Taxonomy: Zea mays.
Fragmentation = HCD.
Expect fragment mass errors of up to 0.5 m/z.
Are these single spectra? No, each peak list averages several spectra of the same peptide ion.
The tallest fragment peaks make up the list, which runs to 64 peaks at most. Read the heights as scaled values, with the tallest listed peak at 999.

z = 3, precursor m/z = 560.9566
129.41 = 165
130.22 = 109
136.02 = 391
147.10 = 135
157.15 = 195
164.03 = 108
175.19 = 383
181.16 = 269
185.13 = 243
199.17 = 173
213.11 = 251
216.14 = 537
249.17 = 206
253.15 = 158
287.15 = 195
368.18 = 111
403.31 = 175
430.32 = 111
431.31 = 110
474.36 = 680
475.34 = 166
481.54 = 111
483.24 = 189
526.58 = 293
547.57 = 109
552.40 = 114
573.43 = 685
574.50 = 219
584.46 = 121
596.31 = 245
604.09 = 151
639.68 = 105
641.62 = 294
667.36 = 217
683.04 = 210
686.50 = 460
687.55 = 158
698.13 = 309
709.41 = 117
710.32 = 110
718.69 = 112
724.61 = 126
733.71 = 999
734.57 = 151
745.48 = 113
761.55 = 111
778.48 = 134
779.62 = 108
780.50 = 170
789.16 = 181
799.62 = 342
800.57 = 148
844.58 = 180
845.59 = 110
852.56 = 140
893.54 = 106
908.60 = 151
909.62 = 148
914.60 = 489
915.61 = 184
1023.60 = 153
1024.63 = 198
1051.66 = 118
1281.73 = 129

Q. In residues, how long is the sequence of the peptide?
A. 15 residues in total.

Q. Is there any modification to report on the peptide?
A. No, none to report.

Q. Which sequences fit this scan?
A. SQAIDDHDLLVAIDR
Chance of being right: 0.99

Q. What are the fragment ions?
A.
m/z 157.15: y1-H2O
m/z 175.19: y1
m/z 199.17: b2-NH3
m/z 216.14: b2
m/z 287.15: b3
m/z 403.31: y3
m/z 474.36: y4
m/z 475.34: y4 iso1
m/z 526.58: y9²⁺
m/z 573.43: y5
m/z 574.50: y5 iso1
m/z 641.62: y11²⁺
m/z 686.50: y6
m/z 687.55: y6 iso1
m/z 698.13: y12²⁺
m/z 724.61: y13-H2O²⁺
m/z 733.71: y13²⁺
m/z 799.62: y7
m/z 800.57: y7 iso1
m/z 914.60: y8
m/z 915.61: y8 iso1
m/z 1051.66: y9
m/z 1281.73: y11